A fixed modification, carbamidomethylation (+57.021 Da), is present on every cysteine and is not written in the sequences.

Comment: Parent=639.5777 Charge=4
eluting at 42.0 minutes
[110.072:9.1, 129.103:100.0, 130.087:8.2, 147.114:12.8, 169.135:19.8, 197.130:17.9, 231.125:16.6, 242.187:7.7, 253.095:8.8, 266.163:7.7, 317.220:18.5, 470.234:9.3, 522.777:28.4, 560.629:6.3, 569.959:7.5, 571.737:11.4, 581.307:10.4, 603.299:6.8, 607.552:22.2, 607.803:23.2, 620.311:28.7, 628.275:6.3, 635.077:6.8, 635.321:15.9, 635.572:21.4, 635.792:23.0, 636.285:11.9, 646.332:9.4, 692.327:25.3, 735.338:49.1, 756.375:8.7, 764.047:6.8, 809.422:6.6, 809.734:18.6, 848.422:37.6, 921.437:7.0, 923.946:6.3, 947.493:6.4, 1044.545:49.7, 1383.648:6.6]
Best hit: KHDSIKDDSEDLKPVIDGMDGIK, probability 99%
PTMs: none | Molecular formula: C108H179N29O40S | Monoisotopic mass: 2554.2585 Da | Mass error: +9.1 ppm | Share of listed intensity explained: 85%
Assignments: 147.114 y1, 317.220 y3, 620.311 y6, 735.338 y7, 848.422 y8, 947.493 y9, 1044.545 y10, 522.777 y10++, 923.946 y17++, 764.047 y21+++, 809.734 y22+++, 607.552 y22++++, 266.163 b2, 581.307 b5, 470.234 b8++, 1383.648 b12, 692.327 b12++, 756.375 b13++, 569.959 b15+++, 129.103 y1-H2O, 130.087 y1-NH3, 242.187 y2-H2O, 635.077 precursor-H2O++++, 635.321 precursor-NH3++++, 169.135 int. PV-CO, 197.130 int. PV, 253.095 int. HD, 110.072 Imm-H, 607.803 y22++++ 13C, 635.572 precursor-NH3++++ 13C

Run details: organism=Homo sapiens. Enzyme used for proteolysis: trypsin. Precursor fragmentation: HCD.